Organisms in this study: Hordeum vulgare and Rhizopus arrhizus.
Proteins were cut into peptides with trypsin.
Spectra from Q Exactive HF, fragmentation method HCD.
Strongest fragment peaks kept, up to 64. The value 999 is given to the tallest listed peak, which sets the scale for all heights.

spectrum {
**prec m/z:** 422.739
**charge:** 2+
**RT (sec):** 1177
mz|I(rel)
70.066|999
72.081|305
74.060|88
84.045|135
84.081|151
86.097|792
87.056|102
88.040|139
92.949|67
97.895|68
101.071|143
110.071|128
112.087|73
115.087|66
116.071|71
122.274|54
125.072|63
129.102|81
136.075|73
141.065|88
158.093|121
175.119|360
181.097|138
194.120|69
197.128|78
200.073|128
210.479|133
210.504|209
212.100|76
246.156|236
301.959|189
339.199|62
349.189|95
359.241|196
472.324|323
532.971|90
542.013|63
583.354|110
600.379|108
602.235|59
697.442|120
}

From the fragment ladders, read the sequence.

The neutral mass is 843.463 Da for the 2+ precursor at m/z 422.739.

y series, C-terminal residue first, counted from water plus a proton (19.018):
y1 175.119: +156.101 = R
y2 246.156: +71.037 = A
y3 359.241: +113.085 = L/I
y4 472.324: +113.083 = L/I
y5 600.379: +128.055 = Q
y6 697.442: +97.063 = P
What is left from the last y ion to MH+: 147.03 = M(+15.99)

Matched to M(ox)PQLIAR, 843.464 Da calc. The ladders do not distinguish L from I.

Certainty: 99%
Fragment assignments: immonium P = 70.066; immonium Q-NH3 = 84.045; immonium L/I = 86.097; immonium Q = 101.071; immonium R-NH3 = 112.087; y1-NH3 = 158.093; y1 = 175.119; b2-CH4SO = 181.097; y2 = 246.156; y3 = 359.241; y4 = 472.324; y5-NH3 = 583.354; y5 = 600.379; y6 = 697.442